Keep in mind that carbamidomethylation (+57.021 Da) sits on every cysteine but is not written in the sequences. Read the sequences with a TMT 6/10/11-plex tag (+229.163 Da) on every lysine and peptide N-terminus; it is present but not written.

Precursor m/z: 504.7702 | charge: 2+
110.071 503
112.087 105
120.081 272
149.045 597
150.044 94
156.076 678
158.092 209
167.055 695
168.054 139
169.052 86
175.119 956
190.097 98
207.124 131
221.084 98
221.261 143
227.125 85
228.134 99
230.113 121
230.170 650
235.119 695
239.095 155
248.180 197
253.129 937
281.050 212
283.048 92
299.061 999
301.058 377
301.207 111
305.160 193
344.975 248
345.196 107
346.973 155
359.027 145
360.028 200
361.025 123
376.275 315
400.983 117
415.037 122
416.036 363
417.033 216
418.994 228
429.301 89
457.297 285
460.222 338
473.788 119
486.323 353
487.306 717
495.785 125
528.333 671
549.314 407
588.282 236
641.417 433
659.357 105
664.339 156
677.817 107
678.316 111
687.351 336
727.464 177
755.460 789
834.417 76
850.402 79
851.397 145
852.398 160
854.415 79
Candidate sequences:
- DN[+0.9840]AGVFR, probability 98%
Molecular formula: C41[13C]4H70N11[15N]O14; Calculated mass: 1007.5239 Da; Cleavages seen: 5 of 6; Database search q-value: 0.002; Species: Oceanidesulfovibrio marinus; Measured neutral mass: 1007.526 Da; Order not fixed by the main ion series: A3-G4
Explained peaks: [(175.119, "y1"), (230.170, "intact tag"), (549.314, "y5"), (460.222, "b2"), (687.351, "b5"), (120.081, "F immonium"), (588.282, "b4"), (158.092, "y1-NH3"), (305.160, "y2-NH3"), (664.339, "y6"), (345.196, "b1"), (112.087, "R-NH3 immonium"), (659.357, "a5"), (834.417, "b6")]

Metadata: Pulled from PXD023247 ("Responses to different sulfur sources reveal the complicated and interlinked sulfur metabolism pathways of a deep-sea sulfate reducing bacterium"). Sample: Oceanidesulfovibrio marinus. A sulfate-reducing bacterium isolated from deep-sea cold seep sediment was grown in sulfate-reducing medium with different added sulfur sources (sulfate, thiosulfate, sulfite, sulfide) or incubated in situ at a cold seep versus the laboratory, and its proteome was compared by TMT-labelled quantitative proteomics. The runs are high-pH reverse-phase fractions of a pooled TMT-labelled peptide mixture. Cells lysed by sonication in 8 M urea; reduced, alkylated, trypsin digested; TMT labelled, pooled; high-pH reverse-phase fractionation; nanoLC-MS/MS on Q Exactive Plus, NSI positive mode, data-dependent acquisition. Protein digestion was performed with trypsin. The measurements used Q Exactive Plus as the mass spectrometer and HCD for fragmentation.